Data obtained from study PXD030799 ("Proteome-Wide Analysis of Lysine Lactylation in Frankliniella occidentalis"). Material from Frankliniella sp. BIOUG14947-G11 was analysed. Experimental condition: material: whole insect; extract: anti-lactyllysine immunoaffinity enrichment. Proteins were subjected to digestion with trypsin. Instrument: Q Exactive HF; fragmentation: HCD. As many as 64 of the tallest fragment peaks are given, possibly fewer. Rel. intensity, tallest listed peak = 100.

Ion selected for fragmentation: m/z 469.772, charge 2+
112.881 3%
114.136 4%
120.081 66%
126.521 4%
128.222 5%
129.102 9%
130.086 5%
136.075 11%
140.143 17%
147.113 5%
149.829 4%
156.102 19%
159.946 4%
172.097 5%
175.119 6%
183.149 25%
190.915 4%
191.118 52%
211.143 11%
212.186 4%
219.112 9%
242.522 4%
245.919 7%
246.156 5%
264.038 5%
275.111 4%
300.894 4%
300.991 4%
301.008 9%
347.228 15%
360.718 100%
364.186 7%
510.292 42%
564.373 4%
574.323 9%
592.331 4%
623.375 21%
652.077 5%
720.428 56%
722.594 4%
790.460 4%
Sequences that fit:
1. AFPLYK(lac)K, probability 0.90
PTMs: lactylation on K6; Elemental formula: C47H71N9O11; Calculated monoisotopic mass: 937.5273 Da; Matched intensity: 76%; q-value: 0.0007; From protein: NADH dehydrogenase [ubiquinone] 1 alpha subcomplex subunit 9, mitochondrial (LOC113207666, A0A6J1SNG7); Measured neutral mass: 937.529 Da; Order not shown by the fragments: A1-F2
Identified fragments: immonium F (120.081) | y1-18 (129.102) | y1-17 (130.086) | immonium Y (136.075) | y1 (147.113) | int. PL-28 (183.149) | a2 (191.118) | int. PL (211.143) | b2 (219.112) | y2 (347.228) | y5^2 (360.718) | int. YK(lac) (364.186) | y3 (510.292) | int. PLYK(lac) (574.323) | y4 (623.375) | y5 (720.428)